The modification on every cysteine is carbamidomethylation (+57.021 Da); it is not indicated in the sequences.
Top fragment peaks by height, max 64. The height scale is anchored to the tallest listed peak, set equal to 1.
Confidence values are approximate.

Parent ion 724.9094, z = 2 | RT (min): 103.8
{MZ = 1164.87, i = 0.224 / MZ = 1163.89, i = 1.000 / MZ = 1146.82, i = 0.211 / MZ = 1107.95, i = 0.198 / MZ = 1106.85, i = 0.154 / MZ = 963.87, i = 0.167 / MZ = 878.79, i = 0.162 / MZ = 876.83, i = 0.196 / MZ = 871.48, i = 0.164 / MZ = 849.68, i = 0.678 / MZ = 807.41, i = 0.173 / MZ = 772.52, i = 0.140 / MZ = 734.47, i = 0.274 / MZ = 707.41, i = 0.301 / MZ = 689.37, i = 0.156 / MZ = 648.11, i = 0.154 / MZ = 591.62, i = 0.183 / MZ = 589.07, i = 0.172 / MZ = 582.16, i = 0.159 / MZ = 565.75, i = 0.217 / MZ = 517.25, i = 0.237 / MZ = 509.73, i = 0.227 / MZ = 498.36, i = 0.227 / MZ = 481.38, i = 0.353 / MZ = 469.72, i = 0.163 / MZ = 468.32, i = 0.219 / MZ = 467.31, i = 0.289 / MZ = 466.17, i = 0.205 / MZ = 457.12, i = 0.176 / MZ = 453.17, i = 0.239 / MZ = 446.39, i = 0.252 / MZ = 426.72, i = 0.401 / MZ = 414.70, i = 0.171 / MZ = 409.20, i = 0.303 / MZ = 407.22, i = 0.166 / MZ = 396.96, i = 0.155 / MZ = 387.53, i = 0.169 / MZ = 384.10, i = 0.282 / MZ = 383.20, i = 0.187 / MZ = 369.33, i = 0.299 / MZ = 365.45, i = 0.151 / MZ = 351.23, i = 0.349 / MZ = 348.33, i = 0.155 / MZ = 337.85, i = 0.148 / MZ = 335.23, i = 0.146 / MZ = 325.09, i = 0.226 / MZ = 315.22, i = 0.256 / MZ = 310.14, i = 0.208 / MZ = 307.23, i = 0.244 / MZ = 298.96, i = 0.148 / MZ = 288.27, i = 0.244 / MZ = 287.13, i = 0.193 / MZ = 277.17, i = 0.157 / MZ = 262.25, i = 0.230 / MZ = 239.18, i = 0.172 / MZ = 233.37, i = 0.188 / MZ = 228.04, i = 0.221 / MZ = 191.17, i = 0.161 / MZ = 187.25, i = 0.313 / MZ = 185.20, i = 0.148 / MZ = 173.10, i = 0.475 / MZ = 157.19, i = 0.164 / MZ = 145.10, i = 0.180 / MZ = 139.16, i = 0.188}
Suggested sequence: TAIGGSLDSFLVLR [99%]
Modified residues: none
Precursor mass error: +0.5 ppm
Explained intensity: 28%
Precursor neutral mass: 1447.804 Da
Stretches of unproven order: T1-A2, G5-L7, S9-L11, L13-R14
Annotated peaks:
{MZ = 1164.87, i = 0.224, assignment = y(11) M+1 / MZ = 1163.89, i = 1.000, assignment = y(11) / MZ = 1146.82, i = 0.211, assignment = unknown / MZ = 1107.95, i = 0.198, assignment = unknown / MZ = 1106.85, i = 0.154, assignment = y(10) / MZ = 963.87, i = 0.167, assignment = unknown / MZ = 878.79, i = 0.162, assignment = unknown / MZ = 876.83, i = 0.196, assignment = unknown / MZ = 871.48, i = 0.164, assignment = unknown / MZ = 849.68, i = 0.678, assignment = y(7) / MZ = 807.41, i = 0.173, assignment = unknown / MZ = 772.52, i = 0.140, assignment = unknown / MZ = 734.47, i = 0.274, assignment = y(6) / MZ = 707.41, i = 0.301, assignment = unknown / MZ = 689.37, i = 0.156, assignment = unknown / MZ = 648.11, i = 0.154, assignment = unknown / MZ = 591.62, i = 0.183, assignment = unknown / MZ = 589.07, i = 0.172, assignment = unknown / MZ = 582.16, i = 0.159, assignment = unknown / MZ = 565.75, i = 0.217, assignment = unknown / MZ = 517.25, i = 0.237, assignment = unknown / MZ = 509.73, i = 0.227, assignment = unknown / MZ = 498.36, i = 0.227, assignment = unknown / MZ = 481.38, i = 0.353, assignment = unknown / MZ = 469.72, i = 0.163, assignment = unknown / MZ = 468.32, i = 0.219, assignment = unknown / MZ = 467.31, i = 0.289, assignment = unknown / MZ = 466.17, i = 0.205, assignment = unknown / MZ = 457.12, i = 0.176, assignment = unknown / MZ = 453.17, i = 0.239, assignment = unknown / MZ = 446.39, i = 0.252, assignment = unknown / MZ = 426.72, i = 0.401, assignment = unknown / MZ = 414.70, i = 0.171, assignment = unknown / MZ = 409.20, i = 0.303, assignment = unknown / MZ = 407.22, i = 0.166, assignment = unknown / MZ = 396.96, i = 0.155, assignment = unknown / MZ = 387.53, i = 0.169, assignment = y(3) / MZ = 384.10, i = 0.282, assignment = unknown / MZ = 383.20, i = 0.187, assignment = unknown / MZ = 369.33, i = 0.299, assignment = y(3)-18 / MZ = 365.45, i = 0.151, assignment = unknown / MZ = 351.23, i = 0.349, assignment = unknown / MZ = 348.33, i = 0.155, assignment = unknown / MZ = 337.85, i = 0.148, assignment = unknown / MZ = 335.23, i = 0.146, assignment = unknown / MZ = 325.09, i = 0.226, assignment = unknown / MZ = 315.22, i = 0.256, assignment = a(4) / MZ = 310.14, i = 0.208, assignment = unknown / MZ = 307.23, i = 0.244, assignment = unknown / MZ = 298.96, i = 0.148, assignment = unknown / MZ = 288.27, i = 0.244, assignment = y(2) / MZ = 287.13, i = 0.193, assignment = unknown / MZ = 277.17, i = 0.157, assignment = unknown / MZ = 262.25, i = 0.230, assignment = unknown / MZ = 239.18, i = 0.172, assignment = unknown / MZ = 233.37, i = 0.188, assignment = unknown / MZ = 228.04, i = 0.221, assignment = unknown / MZ = 191.17, i = 0.161, assignment = unknown / MZ = 187.25, i = 0.313, assignment = unknown / MZ = 185.20, i = 0.148, assignment = unknown / MZ = 173.10, i = 0.475, assignment = b(2) / MZ = 157.19, i = 0.164, assignment = y(1)-18 / MZ = 145.10, i = 0.180, assignment = a(2) / MZ = 139.16, i = 0.188, assignment = unknown}

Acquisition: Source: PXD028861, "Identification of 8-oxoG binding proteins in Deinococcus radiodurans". Species sampled: Deinococcus radiodurans R1 = ATCC 13939 = DSM 20539. Experimental condition: strain: R1 (ATCC 13939); material: whole-cell lysate; genotype: wild type; treatment: 8-oxoG-modified RNA bait; medium: TGY; time: harvested at OD600 0.8; extract: RNA affinity pull-down eluate. The digest was prepared with trypsin. Note that fragmentation was by HCD. Expect fragment mass errors of up to 0.5 m/z.